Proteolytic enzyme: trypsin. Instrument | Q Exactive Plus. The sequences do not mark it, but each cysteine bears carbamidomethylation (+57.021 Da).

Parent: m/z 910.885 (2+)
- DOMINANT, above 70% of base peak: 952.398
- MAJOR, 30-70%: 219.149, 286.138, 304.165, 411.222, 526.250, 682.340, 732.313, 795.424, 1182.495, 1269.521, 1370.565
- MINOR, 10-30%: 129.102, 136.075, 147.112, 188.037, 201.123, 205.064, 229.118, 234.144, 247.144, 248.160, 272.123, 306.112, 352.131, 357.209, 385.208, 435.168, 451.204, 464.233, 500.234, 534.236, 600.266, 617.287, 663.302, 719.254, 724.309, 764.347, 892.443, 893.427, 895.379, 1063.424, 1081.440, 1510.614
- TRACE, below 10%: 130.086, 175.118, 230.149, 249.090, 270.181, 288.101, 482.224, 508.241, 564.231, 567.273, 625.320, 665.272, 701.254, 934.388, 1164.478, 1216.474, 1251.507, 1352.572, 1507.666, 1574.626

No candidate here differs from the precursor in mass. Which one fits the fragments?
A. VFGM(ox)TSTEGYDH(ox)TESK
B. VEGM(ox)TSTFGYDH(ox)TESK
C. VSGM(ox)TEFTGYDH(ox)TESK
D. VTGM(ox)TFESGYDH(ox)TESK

The answer is VFGM(ox)TSTEGYDH(ox)TESK, option A.

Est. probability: 0.90
Interpreted peaks: 952.40 -> y8, 304.17 -> b3, 1269.52 -> y11, 219.15 -> a2, 1182.50 -> y10, 1370.57 -> y12, 732.31 -> y6, 1081.44 -> y9, 129.10 -> y1-H2O, 205.06 -> int GM(ox), 247.14 -> b2, 1063.42 -> y9-H2O, 617.29 -> y5, 234.14 -> y2, 895.38 -> y7, 147.11 -> y1, 306.11 -> int GM(ox)T, 600.27 -> y5-NH3, 352.13 -> int FGM(ox), 136.08 -> immonium Y, 451.20 -> b4, 464.23 -> y4, 534.24 -> b5-H2O, 288.10 -> int GM(ox)T-H2O, 130.09 -> y1-NH3, 249.09 -> int M(ox)T, 1251.51 -> y11-H2O, 934.39 -> y8-H2O, 1574.63 -> y14, 1164.48 -> y10-H2O